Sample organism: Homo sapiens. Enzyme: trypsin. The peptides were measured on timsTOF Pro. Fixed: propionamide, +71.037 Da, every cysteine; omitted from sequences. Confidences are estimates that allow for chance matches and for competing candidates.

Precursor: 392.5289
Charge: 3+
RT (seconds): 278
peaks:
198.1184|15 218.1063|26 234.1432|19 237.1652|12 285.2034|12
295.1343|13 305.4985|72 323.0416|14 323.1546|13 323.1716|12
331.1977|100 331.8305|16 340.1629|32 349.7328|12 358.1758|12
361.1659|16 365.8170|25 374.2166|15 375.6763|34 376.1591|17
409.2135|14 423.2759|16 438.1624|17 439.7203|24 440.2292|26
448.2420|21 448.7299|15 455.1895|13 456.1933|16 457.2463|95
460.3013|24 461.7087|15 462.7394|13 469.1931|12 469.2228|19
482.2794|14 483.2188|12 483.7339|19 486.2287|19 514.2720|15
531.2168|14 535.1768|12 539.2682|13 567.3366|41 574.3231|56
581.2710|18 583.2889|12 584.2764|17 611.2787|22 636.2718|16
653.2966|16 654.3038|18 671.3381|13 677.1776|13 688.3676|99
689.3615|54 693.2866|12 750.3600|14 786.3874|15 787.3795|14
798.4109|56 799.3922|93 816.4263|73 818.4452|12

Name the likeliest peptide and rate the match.
FDPQNDKPSK
Match confidence: almost certain
Also possible: n/a

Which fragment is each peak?
y2 234.1432
y3 331.1977
y5 574.3231
y6 688.3676
y7 816.4263
y8++ 457.2463
y6-NH3 671.3381
y7-H2O 798.4109
y7-NH3 799.3922
y8-H2O++ 448.2420
y8-NH3++ 448.7299
PQN internal 340.1629
NDK internal 358.1758
DPQN internal 455.1895
PQNDK internal 583.2889

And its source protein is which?
Actin-related protein 2/3 complex subunit 3 (ARPC3, O15145), residues 149 to 158.

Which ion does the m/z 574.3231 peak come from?
m/z: 574.3231 | Ion: y5 | Description: the last 5 residues (DKPSK), charge 1+